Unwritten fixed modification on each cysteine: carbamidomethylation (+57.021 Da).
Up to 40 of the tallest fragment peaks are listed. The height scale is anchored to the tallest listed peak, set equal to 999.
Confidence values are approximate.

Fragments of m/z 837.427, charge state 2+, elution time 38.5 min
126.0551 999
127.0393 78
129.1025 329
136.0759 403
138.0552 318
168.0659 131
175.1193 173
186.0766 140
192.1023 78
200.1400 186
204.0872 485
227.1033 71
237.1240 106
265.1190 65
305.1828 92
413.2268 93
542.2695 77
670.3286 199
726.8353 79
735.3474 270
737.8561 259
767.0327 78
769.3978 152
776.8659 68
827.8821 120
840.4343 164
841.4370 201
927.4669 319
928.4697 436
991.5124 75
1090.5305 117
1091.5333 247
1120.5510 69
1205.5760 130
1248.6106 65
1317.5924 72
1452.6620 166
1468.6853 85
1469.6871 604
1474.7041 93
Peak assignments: y3 = 305.18, y9 = 991.51, y10 = 1120.55, y11 = 1248.61, y13 = 1474.70, y13^2+ = 737.86, b2 = 200.14, y1-18 = 129.10
Sequences that fit: {"AKPEQETENTIQTGK": "90%"}
Mods: none; Chemical formula: C69H116N20O28; Share of listed intensity explained: 15%; Backbone bonds with an ion: 5 of 14; Residues the ladder does not order: A1-K2, P3-E4, T7-Q12, T13-K15

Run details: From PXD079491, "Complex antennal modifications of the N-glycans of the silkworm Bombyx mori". The sample originates from Bombyx mori. The sample: extract: HILIC glycopeptide enrichment, trypsin in-solution digest. Proteins were subjected to digestion with trypsin. Mass spectrometer Q Exactive HF, fragmentation HCD.